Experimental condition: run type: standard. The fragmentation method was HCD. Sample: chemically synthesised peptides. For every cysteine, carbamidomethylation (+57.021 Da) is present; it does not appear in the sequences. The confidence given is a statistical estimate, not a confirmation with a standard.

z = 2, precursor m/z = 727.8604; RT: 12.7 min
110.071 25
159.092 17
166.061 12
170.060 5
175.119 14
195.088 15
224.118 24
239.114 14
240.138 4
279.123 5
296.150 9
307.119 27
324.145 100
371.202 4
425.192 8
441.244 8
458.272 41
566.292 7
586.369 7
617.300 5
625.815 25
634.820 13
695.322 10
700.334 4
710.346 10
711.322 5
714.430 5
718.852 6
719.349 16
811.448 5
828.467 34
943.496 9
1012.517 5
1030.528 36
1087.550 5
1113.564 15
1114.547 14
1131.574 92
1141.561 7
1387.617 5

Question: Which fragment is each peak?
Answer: {"y1 +R": 175.119, "y4 +PVS": 458.272, "y5 +K": 586.369, "y6 +Q": 714.430, "y7 +N": 828.467, "y8 +D": 943.496, "y9 +S": 1030.528, "y10 +T": 1131.574, "y10(2+)": 566.292, "y11(2+) +H": 634.820, "b2 +WH": 324.145, "b3 +T": 425.192, "y4-17": 441.244, "y7-17": 811.448, "y9-18": 1012.517, "y10-18": 1113.564, "y10-17": 1114.547, "y11-18(2+)": 625.815, "a2": 296.150, "precursor-18(2+)": 718.852, "precursor-17(2+)": 719.349, "internal-HT": 239.114, "internal-NQK": 371.202, "imm(H)": 110.071, "imm(W)": 159.092}

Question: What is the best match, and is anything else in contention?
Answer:
#1 WHTSDNQKPVSR (confident, 99%)

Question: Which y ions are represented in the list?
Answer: y1, y4, y5, y6, y7, y8, y9, y10 and y11.

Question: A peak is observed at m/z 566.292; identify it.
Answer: m/z 566.292 corresponds to y10(2+), i.e. the last 10 residues (TSDNQKPVSR), charge 2+.

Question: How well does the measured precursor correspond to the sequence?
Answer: A theoretical m/z of 727.8604 puts the error at 0.0 ppm.

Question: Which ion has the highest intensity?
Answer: Ion b2 is the peak at m/z 324.145: the first 2 residues (WH), charge 1+.